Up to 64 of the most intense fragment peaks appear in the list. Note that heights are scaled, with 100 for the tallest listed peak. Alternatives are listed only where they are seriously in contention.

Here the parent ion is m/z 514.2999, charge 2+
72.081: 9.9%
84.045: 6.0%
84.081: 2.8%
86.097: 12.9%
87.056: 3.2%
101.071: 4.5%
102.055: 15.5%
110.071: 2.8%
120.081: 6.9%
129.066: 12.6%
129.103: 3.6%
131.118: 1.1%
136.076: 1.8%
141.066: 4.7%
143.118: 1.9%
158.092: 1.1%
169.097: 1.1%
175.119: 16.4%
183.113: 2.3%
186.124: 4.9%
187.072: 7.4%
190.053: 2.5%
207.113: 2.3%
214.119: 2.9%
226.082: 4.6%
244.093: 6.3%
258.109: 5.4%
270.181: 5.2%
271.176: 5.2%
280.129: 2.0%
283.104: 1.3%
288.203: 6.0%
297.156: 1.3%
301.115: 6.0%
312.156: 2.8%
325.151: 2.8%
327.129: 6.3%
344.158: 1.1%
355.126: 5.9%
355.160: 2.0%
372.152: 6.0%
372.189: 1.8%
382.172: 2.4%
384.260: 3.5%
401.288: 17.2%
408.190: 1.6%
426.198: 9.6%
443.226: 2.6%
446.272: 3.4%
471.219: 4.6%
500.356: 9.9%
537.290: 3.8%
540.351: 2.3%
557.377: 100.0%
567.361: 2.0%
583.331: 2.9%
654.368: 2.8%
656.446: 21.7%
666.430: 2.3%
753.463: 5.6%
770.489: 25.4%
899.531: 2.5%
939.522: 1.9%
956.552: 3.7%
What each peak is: -
Top hit: no reliable match
Measured neutral mass: 1026.585 Da

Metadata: The origin of the sample is Rattus norvegicus. Experimental condition: method: nanoLC-MS/MS, data-dependent acquisition, label-free. The enzyme used for digestion was trypsin.